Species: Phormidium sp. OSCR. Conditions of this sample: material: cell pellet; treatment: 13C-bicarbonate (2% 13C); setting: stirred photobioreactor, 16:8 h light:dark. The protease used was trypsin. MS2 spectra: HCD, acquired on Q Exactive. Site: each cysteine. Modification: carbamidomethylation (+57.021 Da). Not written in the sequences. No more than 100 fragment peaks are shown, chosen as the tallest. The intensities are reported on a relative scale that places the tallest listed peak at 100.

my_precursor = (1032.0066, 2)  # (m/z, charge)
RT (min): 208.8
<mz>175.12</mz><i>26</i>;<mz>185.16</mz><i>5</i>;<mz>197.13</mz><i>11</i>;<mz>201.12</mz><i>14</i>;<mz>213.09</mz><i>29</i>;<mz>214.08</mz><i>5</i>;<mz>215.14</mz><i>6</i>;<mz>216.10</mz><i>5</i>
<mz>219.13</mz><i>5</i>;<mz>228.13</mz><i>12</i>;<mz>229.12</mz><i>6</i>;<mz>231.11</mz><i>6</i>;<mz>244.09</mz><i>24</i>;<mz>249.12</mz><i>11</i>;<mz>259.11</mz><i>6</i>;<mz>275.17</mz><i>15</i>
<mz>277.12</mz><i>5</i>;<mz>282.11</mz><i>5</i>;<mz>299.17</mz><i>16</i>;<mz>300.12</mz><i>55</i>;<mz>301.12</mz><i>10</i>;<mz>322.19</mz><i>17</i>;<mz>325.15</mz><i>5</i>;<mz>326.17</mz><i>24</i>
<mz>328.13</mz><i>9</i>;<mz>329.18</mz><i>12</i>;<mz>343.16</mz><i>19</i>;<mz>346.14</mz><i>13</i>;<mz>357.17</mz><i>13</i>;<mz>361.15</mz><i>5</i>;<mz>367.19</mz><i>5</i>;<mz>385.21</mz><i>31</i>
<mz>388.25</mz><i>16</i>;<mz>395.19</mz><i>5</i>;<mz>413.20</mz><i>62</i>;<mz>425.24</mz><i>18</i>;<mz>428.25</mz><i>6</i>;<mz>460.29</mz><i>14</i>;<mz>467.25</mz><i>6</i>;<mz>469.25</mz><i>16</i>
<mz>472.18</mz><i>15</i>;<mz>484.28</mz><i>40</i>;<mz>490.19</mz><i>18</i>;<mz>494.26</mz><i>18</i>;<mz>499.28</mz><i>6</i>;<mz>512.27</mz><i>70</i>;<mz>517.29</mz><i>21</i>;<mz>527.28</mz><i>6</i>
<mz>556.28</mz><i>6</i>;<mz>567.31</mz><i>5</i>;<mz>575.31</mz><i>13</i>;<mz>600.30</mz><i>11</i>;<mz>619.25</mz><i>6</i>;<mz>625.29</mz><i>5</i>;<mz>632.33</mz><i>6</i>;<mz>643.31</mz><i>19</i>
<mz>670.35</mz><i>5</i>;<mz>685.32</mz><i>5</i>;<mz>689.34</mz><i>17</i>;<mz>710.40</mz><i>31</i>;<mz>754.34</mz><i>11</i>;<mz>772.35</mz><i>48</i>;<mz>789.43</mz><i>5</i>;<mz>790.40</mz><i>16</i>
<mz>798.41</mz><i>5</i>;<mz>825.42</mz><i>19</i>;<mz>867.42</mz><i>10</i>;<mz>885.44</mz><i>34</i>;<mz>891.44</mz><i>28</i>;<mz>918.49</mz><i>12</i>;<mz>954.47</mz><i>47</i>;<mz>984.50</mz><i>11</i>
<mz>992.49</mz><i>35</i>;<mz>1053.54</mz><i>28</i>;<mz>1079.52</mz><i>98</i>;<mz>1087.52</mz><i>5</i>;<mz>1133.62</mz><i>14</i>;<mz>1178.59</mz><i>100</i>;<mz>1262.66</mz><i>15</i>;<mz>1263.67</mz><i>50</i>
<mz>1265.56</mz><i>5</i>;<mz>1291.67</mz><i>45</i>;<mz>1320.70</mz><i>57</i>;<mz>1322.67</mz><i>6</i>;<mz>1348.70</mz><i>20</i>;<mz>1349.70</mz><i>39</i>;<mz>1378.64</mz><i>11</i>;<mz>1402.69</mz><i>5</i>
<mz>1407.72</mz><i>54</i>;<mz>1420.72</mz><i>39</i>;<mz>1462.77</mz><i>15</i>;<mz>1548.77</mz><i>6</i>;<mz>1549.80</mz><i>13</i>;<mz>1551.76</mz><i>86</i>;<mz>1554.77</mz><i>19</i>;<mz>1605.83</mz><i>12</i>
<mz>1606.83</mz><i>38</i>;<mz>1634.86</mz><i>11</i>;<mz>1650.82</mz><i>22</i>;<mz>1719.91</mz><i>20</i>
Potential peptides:
- SPDLVMEIVSTTTGDELGAK (90%)
PTMs: none
Calculated mass: 2062.0140 Da
Error: -7.4 ppm
Matched intensity: 53%
Bonds covered: 14 of 19
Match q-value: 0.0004
Neutral mass: 2061.999 Da
Identified fragments: 1178.59 y_12, 1079.52 y_11, 1551.76 y_15, 512.27 b_5, 413.20 b_4, 300.12 b_3, 772.35 b_7, 1291.67 y_13, 484.28 a_5, 1420.72 y_14, 992.49 y_10, 885.44 b_8, 385.21 a_4, 213.09 int PD, 891.44 y_9, 326.17 int PDL, 1650.82 y_16, 517.29 y_5, 643.31 b_6, 425.24 int PDLV, 494.26 b_5-H2O, 689.34 y_7, 790.40 y_8, 388.25 y_4, 275.17 y_3, 201.12 y_2-NH3, 984.50 b_9, 754.34 b_7-H2O, 867.42 b_8-H2O, 556.28 int PDLVM, 229.12 int DL, 499.28 y_5-H2O, 685.32 int PDLVME, 1402.69 y_14-H2O, 395.19 b_4-H2O, 282.11 b_3-H2O